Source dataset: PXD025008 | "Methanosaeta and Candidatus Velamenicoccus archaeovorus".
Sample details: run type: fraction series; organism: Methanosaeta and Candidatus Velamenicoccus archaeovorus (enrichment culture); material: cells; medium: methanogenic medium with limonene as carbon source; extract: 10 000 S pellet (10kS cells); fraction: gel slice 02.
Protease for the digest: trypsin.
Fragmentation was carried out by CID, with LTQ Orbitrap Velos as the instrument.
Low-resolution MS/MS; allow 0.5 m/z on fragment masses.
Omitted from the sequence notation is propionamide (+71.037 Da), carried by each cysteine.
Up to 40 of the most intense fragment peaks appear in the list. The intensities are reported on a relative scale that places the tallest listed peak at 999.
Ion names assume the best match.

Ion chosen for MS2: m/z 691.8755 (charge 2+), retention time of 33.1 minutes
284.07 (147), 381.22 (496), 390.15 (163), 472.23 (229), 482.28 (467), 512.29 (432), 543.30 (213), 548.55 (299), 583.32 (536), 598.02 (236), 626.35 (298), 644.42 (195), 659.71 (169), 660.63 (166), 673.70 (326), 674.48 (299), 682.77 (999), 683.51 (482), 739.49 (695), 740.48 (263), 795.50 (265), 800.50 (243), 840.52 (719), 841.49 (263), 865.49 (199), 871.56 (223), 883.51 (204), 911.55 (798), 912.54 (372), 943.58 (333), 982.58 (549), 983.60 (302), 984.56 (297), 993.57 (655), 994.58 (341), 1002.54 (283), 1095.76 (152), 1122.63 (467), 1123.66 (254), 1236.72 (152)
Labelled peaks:
y2	284.07
y3	381.22
y4	482.28
y7	739.49
y8	840.52
y9	911.55
y10	982.58
y11	1095.76
y11²⁺	548.55
y12²⁺	598.02
b5	472.23
b6	543.30
b7	644.42
b11	1002.54
b13	1236.72
b7-H2O	626.35
b10-H2O	883.51
prec-H2O²⁺	682.77
y7 13C	740.48
y8 13C	841.49
y9 13C	912.54
y10 13C	983.60
Candidate: GMVLAATGSITPHK 0.99
Chemical formula: C60H103N17O18S; Monoisotopic mass: 1381.7388 Da; Explained intensity: 59%; Bonds covered: 10 of 13; Order taken from the database: G1-M2, G8-I10